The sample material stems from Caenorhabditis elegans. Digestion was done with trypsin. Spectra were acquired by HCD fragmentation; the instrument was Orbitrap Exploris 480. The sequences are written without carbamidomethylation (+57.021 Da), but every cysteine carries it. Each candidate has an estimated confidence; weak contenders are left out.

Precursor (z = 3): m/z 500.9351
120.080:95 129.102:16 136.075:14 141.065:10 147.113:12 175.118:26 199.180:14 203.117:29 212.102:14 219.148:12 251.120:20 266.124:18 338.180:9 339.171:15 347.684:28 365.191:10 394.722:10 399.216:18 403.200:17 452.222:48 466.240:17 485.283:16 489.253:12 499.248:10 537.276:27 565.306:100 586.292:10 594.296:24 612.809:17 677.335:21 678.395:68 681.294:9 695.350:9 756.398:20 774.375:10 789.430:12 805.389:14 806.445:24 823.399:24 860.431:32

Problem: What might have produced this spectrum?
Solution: {"HQSLAGTQIINYR": "confident, 99%"}

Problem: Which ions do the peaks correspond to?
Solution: imm Y 136.075, y1+ 175.118, b2+ 266.124, y2+ 338.180, b7-H2O++ 339.171, b8-H2O++ 403.200, y3+ 452.222, b4+ 466.240, b5+ 537.276, y4+ 565.306, b6+ 594.296, b7-H2O+ 677.335, y5+ 678.395, b7+ 695.350, y6-NH3+ 789.430, b8-H2O+ 805.389, y6+ 806.445, b8+ 823.399

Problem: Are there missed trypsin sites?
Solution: Zero.